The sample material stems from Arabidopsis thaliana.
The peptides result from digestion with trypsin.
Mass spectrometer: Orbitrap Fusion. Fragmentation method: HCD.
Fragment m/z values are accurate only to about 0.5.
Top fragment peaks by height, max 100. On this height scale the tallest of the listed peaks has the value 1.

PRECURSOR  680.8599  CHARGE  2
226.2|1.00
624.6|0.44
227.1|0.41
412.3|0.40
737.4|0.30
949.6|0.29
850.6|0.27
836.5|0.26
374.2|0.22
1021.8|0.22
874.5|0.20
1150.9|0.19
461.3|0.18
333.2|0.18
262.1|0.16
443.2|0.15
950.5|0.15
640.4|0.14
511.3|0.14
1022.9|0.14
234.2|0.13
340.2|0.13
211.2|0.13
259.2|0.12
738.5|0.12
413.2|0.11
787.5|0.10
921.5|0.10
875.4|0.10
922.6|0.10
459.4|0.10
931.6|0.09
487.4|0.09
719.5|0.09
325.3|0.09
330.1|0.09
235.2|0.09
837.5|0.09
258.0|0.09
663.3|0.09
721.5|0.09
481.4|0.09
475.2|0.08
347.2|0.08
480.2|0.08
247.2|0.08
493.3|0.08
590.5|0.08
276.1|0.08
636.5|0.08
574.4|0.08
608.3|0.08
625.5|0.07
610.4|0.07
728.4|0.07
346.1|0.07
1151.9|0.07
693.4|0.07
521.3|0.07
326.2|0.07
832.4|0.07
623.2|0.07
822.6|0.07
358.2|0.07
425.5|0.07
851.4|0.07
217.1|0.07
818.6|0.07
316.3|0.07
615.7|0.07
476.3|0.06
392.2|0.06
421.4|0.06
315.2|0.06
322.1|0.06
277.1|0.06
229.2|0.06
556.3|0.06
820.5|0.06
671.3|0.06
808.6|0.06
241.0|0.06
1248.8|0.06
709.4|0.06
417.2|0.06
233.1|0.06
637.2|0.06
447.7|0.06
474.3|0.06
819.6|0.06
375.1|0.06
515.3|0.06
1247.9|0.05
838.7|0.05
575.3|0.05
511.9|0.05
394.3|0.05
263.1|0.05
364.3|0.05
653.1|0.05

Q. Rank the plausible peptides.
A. {"LPEFSFEVPKPA": "secure, 99%"}

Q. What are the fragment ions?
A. 624.6 y11++ | 412.3 y4 | 949.6 b8 | 850.6 b7 | 1021.8 y9 | 874.5 y8 | 1150.9 y10 | 950.5 b8 isotope | 640.4 y6 | 511.3 y5 | 1022.9 y9 isotope | 340.2 b3 | 211.2 b2 | 413.2 y4 isotope | 787.5 y7 | 875.4 y8 isotope | 459.4 a4 | 931.6 b8-H2O | 487.4 b4 | 721.5 b6 | 574.4 b5 | 1151.9 y10 isotope | 693.4 a6 | 832.4 b7-H2O | 851.4 b7 isotope | 315.2 y3 | 322.1 b3-H2O | 556.3 b5-H2O

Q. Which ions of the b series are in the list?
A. b2, b3, b4, b5, b6, b7 and b8.

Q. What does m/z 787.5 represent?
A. The m/z 787.5 peak is y7, meaning the last 7 residues (FEVPKPA), charge 1+.